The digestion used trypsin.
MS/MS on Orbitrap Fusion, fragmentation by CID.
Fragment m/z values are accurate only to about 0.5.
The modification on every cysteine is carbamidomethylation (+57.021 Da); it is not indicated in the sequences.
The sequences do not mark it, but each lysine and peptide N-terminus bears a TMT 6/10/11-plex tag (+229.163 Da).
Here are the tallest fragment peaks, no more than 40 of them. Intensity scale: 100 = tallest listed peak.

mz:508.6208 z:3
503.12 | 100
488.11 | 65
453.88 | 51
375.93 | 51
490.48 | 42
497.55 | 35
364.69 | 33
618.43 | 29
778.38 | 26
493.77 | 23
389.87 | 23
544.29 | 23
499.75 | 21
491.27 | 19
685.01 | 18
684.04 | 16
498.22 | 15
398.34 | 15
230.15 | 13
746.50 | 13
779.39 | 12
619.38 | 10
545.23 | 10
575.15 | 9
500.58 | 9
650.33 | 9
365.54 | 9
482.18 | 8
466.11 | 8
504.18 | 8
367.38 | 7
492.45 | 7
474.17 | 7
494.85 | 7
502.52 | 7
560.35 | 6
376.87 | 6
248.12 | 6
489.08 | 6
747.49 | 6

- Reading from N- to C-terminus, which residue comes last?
  Lysine (K)

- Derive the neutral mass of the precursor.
  Result 1522.841 Da; calc: (m/z − 1.00728) × 3.

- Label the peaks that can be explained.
  b5++ = 453.88, y2 = 490.48, y3 = 618.43, b4 = 778.38, b4++ = 389.87, b2 = 544.29, y4 = 746.50, b4 M+1 = 779.39, y3 M+1 = 619.38, b2 M+1 = 545.23, b7++ = 575.15, y4 M+1 = 747.49

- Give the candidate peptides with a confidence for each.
  WQPHQQNK
Certainty: almost certain
Runners-up: n/a

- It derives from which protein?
  Myelin regulatory factor (MYRF, Q9Y2G1), residues 353 to 360.

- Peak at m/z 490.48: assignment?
  The signal at m/z 490.48 is annotated y2: the last 2 residues (NK), charge 1+.